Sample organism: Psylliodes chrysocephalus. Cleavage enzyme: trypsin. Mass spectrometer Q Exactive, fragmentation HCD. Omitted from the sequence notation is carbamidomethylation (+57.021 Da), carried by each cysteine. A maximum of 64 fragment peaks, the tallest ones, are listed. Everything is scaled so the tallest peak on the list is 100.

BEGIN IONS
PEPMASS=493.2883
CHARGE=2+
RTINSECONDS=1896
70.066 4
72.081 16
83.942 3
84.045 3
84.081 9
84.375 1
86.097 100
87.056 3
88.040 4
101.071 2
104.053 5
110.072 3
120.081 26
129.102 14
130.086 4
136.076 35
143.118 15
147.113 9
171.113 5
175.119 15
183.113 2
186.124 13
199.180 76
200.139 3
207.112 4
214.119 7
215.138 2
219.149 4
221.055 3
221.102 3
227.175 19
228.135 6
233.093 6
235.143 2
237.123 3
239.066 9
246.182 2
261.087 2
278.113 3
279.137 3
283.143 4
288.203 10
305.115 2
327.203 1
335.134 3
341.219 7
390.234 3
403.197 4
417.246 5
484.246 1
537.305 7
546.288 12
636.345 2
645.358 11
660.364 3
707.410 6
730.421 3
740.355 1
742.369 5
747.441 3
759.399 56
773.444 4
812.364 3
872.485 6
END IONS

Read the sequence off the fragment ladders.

Precursor neutral mass is 984.562 Da (m/z 493.2883, charge state 2+).

y ions, from the C-terminus, starting at water plus a proton (19.018):
y1 175.119: +156.101 = R
y2 288.203: +113.084 = L/I
y3 417.246: +129.043 = E
y4 546.288: +129.042 = E
y5 645.358: +99.070 = V
y6 759.399: +114.041 = N
y7 872.485: +113.086 = L/I
From the final y ion to the full peptide (MH+): 113.08 = L/I

Beginning at a proton (1.007), read the b ions from the N-terminus:
b2 227.175: +226.168 = tentatively L/I + L/I
b3 341.219: +114.044 = N

Calculated mass 984.560 Da; matched peptide IINVEEIR. These steps cannot tell L from I.

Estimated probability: 0.99
Ion assignments:
72.081 V immonium
84.045 E-H2O immonium
86.097 L/I immonium
87.056 N immonium
175.119 y1
186.124 internal NV-CO
199.180 a2
200.139 internal IN-CO
214.119 internal NV
227.175 b2
228.135 internal IN
288.203 y2
327.203 internal INV
341.219 b3
417.246 y3
546.288 y4
645.358 y5
742.369 y6-NH3
759.399 y6
872.485 y7